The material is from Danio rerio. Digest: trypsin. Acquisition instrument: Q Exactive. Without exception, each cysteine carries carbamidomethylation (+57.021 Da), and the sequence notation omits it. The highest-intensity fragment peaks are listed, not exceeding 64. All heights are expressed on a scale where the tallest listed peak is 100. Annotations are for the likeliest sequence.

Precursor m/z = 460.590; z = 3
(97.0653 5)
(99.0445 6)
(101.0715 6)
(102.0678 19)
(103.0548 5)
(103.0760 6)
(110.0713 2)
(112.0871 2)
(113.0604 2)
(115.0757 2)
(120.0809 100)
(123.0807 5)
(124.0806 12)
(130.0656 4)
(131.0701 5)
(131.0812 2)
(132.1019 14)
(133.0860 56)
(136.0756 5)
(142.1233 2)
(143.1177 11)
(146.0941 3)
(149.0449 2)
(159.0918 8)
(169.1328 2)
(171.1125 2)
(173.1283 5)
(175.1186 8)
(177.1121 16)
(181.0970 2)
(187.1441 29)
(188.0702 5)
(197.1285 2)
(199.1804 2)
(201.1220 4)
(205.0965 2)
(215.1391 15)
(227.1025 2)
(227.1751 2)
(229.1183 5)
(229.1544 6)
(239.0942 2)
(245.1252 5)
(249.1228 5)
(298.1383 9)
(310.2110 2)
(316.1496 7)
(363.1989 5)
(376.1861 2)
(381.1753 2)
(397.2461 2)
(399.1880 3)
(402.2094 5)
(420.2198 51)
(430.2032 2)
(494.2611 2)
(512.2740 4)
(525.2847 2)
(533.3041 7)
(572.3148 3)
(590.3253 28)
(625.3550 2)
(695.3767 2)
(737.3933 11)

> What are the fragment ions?
175.12,y1 +R
363.20,y3 +TS
420.22,y4 +G
533.30,y5 +I
590.33,y6 +G
737.39,y7 +F
215.14,b2 +TL
245.13,y2-NH3
402.21,y4-H2O
572.31,y6-H2O
197.13,b2-H2O
310.21,b3-H2O
512.27,b5-H2O
625.36,b6-H2O
187.14,a2
143.12,GI-CO internal
171.11,GI internal
173.13,SI-CO internal
199.18,LL-CO internal
201.12,SI internal
205.10,FG internal
227.18,LL internal
229.12,LD internal
298.14,LDS-H2O internal
316.15,LDS internal
112.09,R-NH3 immonium
120.08,F immonium

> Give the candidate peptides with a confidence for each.
TLLDSIFGIGTSR (prob. 99%)

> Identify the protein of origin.
IgGFc-binding protein (si:dkey-65b12.6, A0A8M6YYG1), residues 167 to 179.

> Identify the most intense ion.
The ion F immonium accounts for m/z 120.0809: the immonium ion of phenylalanine.

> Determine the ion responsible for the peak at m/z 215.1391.
The peak at m/z 215.1391 is assigned to b2, which represents the first 2 residues (TL), charge 1+.